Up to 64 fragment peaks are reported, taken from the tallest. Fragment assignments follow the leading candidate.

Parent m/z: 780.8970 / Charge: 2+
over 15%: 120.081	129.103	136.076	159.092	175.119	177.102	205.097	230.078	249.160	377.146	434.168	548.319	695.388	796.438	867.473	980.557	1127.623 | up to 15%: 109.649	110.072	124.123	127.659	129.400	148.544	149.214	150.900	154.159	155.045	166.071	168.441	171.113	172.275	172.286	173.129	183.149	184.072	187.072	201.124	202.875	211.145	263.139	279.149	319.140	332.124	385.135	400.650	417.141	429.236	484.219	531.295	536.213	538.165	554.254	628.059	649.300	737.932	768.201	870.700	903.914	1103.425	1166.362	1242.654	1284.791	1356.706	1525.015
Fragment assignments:
  175.119 y1 +R
  548.319 y4 +PLY
  695.388 y5 +F
  796.438 y6 +T
  867.473 y7 +A
  980.557 y8 +I
  1127.623 y9 +F
  1242.654 y10 +D
  1356.706 y11 +N
  205.097 b2 +GF
  319.140 b3 +N
  434.168 b4 +D
  531.295 y4-NH3
  417.141 b4-NH3
  177.102 a2
  183.149 PL-CO internal
  211.145 PL internal
  230.078 ND internal
  377.146 FND internal
  120.081 imm F
  136.076 imm Y
Potential peptides:
* GFNDFIATFPLYR, very strong
Mods: none
Calculated monoisotopic mass: 1559.7773 Da
Precursor error: +1.4 ppm
Intensity explained: 72%
Cleavages seen: 9 of 12

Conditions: The protease here was trypsin. The instrument was Q Exactive.